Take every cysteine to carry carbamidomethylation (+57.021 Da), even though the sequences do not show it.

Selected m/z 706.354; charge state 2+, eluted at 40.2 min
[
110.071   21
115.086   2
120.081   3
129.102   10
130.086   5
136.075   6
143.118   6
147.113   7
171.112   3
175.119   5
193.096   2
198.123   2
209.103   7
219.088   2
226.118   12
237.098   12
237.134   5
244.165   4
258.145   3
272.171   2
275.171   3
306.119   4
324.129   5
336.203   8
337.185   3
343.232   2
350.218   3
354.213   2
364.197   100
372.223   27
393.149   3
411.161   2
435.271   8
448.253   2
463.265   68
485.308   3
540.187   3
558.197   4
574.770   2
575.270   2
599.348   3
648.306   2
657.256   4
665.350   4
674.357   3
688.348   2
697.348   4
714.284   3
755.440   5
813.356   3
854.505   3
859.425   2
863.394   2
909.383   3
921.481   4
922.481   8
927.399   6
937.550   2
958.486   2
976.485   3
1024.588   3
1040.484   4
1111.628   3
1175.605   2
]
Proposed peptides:
1) [Formyl]-AHSSM[Oxidation]VGVNLPQK (0.90)
Elemental formula: C59H98N18O20S
Calculated mass: 1410.6925 Da
Intensity explained: 37%
From protein: Phosphoglycerate kinase 1 (PGK1, P00558)
Organism: Homo sapiens
Observed mass: 1410.693 Da
Stretches of unproven order: A1-H2
Assignments:
110.071	imm(H)
129.102	y1-18
130.086	y1-17
147.113	y1
209.103	a2
219.088	b2-18
237.098	b2
258.145	y2-17
275.171	y2
306.119	b3-18
324.129	b3
354.213	y3-18
372.223	y3
393.149	b4-18
411.161	b4
485.308	y4
540.187	b5-18
558.197	b5
599.348	y5
674.357	precursor-64^2+
697.348	precursor-18^2+
714.284	b7
755.440	y7
813.356	b8
854.505	y8
863.394	b9-64
909.383	b9-18
927.399	b9
937.550	y9-64
976.485	b10-64
1040.484	b10
1175.605	y11

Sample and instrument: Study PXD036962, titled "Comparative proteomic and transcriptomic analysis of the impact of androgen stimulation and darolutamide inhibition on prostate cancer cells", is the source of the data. The sample was obtained from Homo sapiens. Experimental condition: strain: VCaP; material: prostate cancer cell line. The protease used was trypsin. Acquired on Q Exactive Plus with HCD.